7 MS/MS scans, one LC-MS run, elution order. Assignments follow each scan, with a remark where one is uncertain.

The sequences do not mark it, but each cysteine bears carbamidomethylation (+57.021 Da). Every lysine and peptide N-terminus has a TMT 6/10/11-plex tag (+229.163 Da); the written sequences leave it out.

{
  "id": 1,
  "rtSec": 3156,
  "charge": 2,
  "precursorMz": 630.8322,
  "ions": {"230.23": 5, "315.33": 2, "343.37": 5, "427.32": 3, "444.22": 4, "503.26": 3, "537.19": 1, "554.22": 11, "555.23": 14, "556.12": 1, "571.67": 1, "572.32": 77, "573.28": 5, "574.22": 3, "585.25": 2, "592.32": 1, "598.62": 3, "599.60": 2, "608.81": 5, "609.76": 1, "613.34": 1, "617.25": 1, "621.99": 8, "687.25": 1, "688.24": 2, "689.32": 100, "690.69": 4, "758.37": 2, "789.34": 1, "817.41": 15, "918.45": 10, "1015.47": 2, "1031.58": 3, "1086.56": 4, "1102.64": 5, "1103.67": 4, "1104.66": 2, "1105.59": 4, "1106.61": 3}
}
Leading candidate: LCADQPTAR
Certainty: almost certain, 99%
Other contenders: none close
Error: +0.3 ppm
Identified fragments: 444.22 [y4]; 572.32 [y5]; 918.45 [y8]; 343.37 [b1]; 503.26 [b2]; 689.32 [b4]; 817.41 [b5]; 1015.47 [b7]; 1086.56 [b8]; 427.32 [y4-NH3]; 554.22 [y5-H2O]; 555.23 [y5-NH3]; 315.33 [a1]; 621.99 [precursor-H2O^2]; 556.12 [y5-NH3 isotope]; 573.28 [y5 isotope]

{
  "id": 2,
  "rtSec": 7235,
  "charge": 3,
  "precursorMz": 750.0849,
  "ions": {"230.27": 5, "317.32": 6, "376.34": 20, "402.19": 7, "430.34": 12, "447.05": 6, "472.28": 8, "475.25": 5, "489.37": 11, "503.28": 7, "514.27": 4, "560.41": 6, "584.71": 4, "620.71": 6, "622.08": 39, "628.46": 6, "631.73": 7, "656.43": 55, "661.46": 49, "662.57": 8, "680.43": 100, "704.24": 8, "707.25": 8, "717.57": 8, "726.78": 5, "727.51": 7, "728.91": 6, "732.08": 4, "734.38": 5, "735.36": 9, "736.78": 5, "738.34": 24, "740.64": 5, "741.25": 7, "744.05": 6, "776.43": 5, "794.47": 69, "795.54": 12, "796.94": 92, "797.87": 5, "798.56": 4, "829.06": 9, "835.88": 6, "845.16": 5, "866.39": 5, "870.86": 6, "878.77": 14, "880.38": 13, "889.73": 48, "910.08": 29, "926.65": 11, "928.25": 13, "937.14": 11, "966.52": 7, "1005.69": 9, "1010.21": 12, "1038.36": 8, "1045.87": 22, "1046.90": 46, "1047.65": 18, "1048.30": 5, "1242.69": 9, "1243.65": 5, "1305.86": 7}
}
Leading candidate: SLPQ[+0.9840]MRPFGDLDTAIK
Certainty: highly likely, 95%
Other contenders: none close
Error: -0.5 ppm
Identified fragments: 376.34 [y1]; 489.37 [y2]; 560.41 [y3]; 661.46 [y4]; 776.43 [y5]; 889.73 [y6]; 1305.86 [y10]; 796.94 [y12^2]; 910.08 [y14^2]; 966.52 [y15^2]; 317.32 [b1]; 430.34 [b2]; 656.43 [b4]; 680.43 [b10^2]; 794.47 [b12^2]; 845.16 [b13^2]; 880.38 [b14^2]; 937.14 [b15^2]; 928.25 [b15-H2O^2]; 628.46 [a4]; 662.57 [y4 isotope]

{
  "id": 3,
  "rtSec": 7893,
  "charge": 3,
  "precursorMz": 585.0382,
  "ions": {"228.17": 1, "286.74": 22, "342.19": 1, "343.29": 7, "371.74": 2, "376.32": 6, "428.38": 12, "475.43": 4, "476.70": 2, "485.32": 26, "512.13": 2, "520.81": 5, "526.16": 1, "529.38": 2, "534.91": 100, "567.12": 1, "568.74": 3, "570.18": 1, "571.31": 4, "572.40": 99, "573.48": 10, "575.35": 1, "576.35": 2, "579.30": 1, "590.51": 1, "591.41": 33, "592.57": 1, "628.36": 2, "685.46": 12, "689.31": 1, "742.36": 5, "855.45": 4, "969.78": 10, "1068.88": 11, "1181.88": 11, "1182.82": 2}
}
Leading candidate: VRSIGRVALVAPGAR with an M+2 precursor
Certainty: more likely than not, 65%
Other contenders: none of these, less likely, 35%
Identified fragments: 485.32 [b2]; 572.40 [b3]; 286.74 [b3^2]; 685.46 [b4]; 343.29 [b4^2]; 742.36 [b5]; 1068.88 [b8]; 534.91 [b8^2]; 1181.88 [b9]; 591.41 [b9^2]; 573.48 [b3 isotope]; 1182.82 [b9 isotope]

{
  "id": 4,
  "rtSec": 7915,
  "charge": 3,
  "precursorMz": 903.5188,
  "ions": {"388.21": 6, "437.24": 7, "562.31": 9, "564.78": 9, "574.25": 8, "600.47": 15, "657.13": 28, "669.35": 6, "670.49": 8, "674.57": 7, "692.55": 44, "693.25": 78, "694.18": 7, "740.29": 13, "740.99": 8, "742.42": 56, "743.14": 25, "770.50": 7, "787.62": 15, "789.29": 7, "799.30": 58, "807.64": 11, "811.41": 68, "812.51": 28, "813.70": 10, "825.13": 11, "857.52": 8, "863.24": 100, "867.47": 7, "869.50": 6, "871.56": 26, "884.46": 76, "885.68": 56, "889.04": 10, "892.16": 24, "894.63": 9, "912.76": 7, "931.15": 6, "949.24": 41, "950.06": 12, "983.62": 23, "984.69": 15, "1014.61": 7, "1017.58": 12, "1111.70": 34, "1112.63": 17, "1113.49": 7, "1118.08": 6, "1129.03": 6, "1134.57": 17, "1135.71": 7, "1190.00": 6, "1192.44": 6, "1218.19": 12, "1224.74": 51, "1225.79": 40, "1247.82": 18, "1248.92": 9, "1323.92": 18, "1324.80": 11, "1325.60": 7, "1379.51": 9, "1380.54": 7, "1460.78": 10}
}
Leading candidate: ASPLAAAPPEIHVLQVPLAEAEVR with an M+1 precursor
Certainty: almost certain, 99%
Other contenders: none close
Identified fragments: 884.46 [y8]; 983.62 [y9]; 1111.70 [y10]; 1224.74 [y11]; 1323.92 [y12]; 1460.78 [y13]; 949.24 [y17^2]; 388.21 [b2]; 669.35 [b5]; 740.29 [b6]; 811.41 [b7]; 1134.57 [b10]; 1247.82 [b11]; 693.25 [b12^2]; 742.42 [b13^2]; 799.30 [b14^2]; 863.24 [b15^2]; 912.76 [b16^2]; 1017.58 [b18^2]; 1118.08 [b20^2]; 770.50 [y7-NH3]; 867.47 [y8-NH3]; 787.62 [y7 or y14^2]; 812.51 [b7 isotope]; 1112.63 [y10 isotope]; 1135.71 [b10 isotope]; 1225.79 [y11 isotope]; 1248.92 [b11 isotope]; 1324.80 [y12 isotope]

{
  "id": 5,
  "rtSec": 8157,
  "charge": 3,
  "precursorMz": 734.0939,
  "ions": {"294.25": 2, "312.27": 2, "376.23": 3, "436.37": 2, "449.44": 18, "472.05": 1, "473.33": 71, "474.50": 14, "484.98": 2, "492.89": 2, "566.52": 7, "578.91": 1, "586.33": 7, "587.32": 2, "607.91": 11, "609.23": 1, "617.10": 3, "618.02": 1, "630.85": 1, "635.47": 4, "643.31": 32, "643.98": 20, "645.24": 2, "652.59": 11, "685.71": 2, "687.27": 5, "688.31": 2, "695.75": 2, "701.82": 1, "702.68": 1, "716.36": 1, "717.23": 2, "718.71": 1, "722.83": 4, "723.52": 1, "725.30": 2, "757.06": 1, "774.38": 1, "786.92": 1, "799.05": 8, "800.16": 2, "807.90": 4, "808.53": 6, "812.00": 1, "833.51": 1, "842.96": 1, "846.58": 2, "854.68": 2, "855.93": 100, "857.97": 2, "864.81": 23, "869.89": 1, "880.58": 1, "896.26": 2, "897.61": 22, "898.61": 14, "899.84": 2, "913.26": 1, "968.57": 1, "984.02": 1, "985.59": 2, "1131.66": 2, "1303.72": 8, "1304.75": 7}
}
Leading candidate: EASAQ[+0.9840]GPLFTAPLTIPK
Certainty: highly likely, 90%
Other contenders: none close
Error: +1.9 ppm
Identified fragments: 376.23 [y1]; 473.33 [y2]; 586.33 [y3]; 897.61 [y6]; 449.44 [y6^2]; 436.37 [b7^2]; 492.89 [b8^2]; 566.52 [b9^2]; 617.10 [b10^2]; 1303.72 [b11]; 652.59 [b11^2]; 807.90 [b14^2]; 864.81 [b15^2]; 607.91 [b10-H2O^2]; 643.31 [b11-H2O^2]; 799.05 [b14-H2O^2]; 855.93 [b15-H2O^2]; 474.50 [y2 isotope]; 587.32 [y3 isotope]; 898.61 [y6 isotope]; 1304.75 [b11 isotope]

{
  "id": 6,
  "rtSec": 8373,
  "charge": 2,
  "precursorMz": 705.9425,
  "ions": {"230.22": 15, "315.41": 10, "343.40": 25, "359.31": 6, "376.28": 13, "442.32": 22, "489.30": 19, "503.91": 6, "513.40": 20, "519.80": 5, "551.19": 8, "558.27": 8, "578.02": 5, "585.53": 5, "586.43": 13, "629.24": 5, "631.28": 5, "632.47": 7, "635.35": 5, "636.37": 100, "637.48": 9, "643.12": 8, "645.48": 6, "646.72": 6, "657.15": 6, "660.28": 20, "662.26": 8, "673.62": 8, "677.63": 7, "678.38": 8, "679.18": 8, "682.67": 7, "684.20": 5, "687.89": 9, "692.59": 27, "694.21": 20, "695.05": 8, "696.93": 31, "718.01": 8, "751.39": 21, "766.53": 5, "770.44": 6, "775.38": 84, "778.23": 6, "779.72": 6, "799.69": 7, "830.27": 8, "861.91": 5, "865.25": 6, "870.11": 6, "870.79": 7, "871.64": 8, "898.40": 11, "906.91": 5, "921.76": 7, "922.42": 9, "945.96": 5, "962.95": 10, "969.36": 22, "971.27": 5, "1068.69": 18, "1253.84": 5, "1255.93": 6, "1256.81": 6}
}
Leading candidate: IVAFN[+0.9840]FLK
Certainty: almost certain, 99%
Other contenders: none close
Error: +1.2 ppm
Identified fragments: 376.28 [y1]; 489.30 [y2]; 636.37 [y3]; 751.39 [y4]; 898.40 [y5]; 969.36 [y6]; 1068.69 [y7]; 343.40 [b1]; 442.32 [b2]; 513.40 [b3]; 660.28 [b4]; 775.38 [b5]; 922.42 [b6]; 359.31 [y1-NH3]; 315.41 [a1]; 632.47 [a4]; 696.93 [precursor-H2O^2]; 637.48 [y3 isotope]

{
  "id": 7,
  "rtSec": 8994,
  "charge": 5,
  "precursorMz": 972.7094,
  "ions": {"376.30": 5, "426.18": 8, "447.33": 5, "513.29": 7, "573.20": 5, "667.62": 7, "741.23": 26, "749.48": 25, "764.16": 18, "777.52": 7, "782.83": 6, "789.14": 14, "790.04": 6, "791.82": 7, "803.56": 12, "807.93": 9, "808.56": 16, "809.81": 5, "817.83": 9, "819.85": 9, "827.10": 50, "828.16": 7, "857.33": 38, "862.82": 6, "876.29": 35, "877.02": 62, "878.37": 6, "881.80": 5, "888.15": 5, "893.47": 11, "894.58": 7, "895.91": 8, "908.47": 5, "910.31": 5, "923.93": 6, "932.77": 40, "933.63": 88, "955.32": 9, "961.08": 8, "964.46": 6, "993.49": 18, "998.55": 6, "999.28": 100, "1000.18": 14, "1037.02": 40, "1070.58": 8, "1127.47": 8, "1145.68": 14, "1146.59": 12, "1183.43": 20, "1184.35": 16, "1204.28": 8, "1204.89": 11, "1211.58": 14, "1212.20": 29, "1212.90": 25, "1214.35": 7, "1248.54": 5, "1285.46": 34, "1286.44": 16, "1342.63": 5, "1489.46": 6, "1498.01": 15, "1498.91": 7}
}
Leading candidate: LYHEQFGDNFTAVIPTNIFGPNDNYYIEGGHVIPGLIHK with an M+1 precursor
Certainty: highly likely, 85%
Other contenders: none of these, less likely, 15%
Identified fragments: 376.30 [y1]; 513.29 [y2]; 893.47 [y6]; 447.33 [y6^2]; 881.80 [y14^2]; 1183.43 [y19^2]; 789.14 [y19^3]; 1211.58 [y20^2]; 1285.46 [y21^2]; 857.33 [y21^3]; 1498.01 [y25^2]; 999.28 [y25^3]; 1037.02 [y26^3]; 667.62 [b9^2]; 741.23 [b10^2]; 827.10 [b12^2]; 876.29 [b13^2]; 1145.68 [b18^2]; 932.77 [y23^3 or b14^2]; 894.58 [y6 isotope]

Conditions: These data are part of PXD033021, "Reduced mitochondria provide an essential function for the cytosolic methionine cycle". The biological material was derived from Paratrimastix pyriformis. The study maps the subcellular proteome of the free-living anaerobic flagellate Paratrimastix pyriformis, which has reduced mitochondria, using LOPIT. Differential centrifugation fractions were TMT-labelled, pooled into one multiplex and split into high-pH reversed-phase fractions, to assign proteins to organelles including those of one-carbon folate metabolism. Experimental condition: material: cells; tmt channels: differential centrifugation subcellular fractions (LOPIT). Digest: trypsin. Acquisition details: instrument Orbitrap Fusion, fragmentation CID. Fragments were measured at unit resolution, so match them within 0.5 m/z.